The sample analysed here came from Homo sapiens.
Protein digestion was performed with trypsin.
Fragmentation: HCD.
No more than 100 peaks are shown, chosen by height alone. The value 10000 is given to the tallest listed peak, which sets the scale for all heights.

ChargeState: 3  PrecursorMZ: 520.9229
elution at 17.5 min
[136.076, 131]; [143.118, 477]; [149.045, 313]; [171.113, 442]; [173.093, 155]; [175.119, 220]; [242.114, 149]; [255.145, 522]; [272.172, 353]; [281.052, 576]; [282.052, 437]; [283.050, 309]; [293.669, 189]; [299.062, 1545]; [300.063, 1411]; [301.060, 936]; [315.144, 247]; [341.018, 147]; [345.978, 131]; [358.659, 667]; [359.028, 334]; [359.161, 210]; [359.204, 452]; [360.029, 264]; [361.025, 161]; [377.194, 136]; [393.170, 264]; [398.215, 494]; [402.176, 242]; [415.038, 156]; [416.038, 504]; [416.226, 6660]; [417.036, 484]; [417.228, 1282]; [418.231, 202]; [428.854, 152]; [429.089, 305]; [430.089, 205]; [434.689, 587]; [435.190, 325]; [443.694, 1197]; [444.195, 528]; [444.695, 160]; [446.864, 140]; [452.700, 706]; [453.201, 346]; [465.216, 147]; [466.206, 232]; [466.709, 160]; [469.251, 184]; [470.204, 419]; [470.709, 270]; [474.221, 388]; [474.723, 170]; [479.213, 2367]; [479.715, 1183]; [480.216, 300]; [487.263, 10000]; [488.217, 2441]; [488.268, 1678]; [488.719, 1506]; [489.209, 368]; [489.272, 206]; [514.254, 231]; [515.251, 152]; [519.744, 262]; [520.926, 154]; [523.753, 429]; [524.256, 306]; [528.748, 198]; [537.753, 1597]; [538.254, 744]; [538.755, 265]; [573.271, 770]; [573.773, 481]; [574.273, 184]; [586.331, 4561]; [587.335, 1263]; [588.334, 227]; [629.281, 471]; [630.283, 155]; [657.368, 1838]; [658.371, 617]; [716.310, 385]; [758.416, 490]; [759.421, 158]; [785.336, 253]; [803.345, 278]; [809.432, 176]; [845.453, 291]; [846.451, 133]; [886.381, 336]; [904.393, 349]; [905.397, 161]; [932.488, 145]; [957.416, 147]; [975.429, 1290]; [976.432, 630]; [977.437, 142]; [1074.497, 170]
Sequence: GYRHDSSTAVAGSPR 99%
Mods: none
Formula: C64H101N23O23
Theoretical neutral mass: 1559.7441 Da
Bond coverage: 12 of 14
Neutral mass: 1559.747 Da
Stretches of unproven order: G1-R3
Peaks accounted for:
y1	175.119
y2	272.172
y3	359.204
y4	416.226
y5	487.263
y6	586.331
y6(2+)	293.669
y7	657.368
y8	758.416
y9	845.453
y10	932.488
b3	377.194
b4	514.254
b5	629.281
b5(2+)	315.144
b6	716.310
b6(2+)	358.659
b7	803.345
b7(2+)	402.176
b8	904.393
b8(2+)	452.700
b9	975.429
b9(2+)	488.217
b10	1074.497
b10(2+)	537.753
b11(2+)	573.271
y2-NH3	255.145
y4-H2O	398.215
y5-H2O	469.251
b7-H2O	785.336
b7-H2O(2+)	393.170
b8-H2O	886.381
b8-H2O(2+)	443.694
b9-H2O	957.416
b9-H2O(2+)	479.213
b10-H2O(2+)	528.748
p(3+)	520.926
int. AV-CO	143.118
int. AV	171.113
int. TA	173.093
int. GSP	242.114
imm(Y)	136.076
b6(2+) 13C	359.161
y4 13C	417.228
y4 13C2	418.231
b8-H2O(2+) 13C	444.195
b8-H2O(2+) 13C2	444.695
b8(2+) 13C	453.201
b9-H2O(2+) 13C	479.715
b9-H2O(2+) 13C2	480.216
y5 13C	488.268
b9(2+) 13C	488.719
y5 13C2	489.272
b10(2+) 13C	538.254
b10(2+) 13C2	538.755
b11(2+) 13C	573.773
b11(2+) 13C2	574.273
y6 13C	587.335
y6 13C2	588.334
b5 13C	630.283
y7 13C	658.371
y8 13C	759.421
y9 13C	846.451
b8 13C	905.397
b9 13C	976.432
b9 13C2	977.437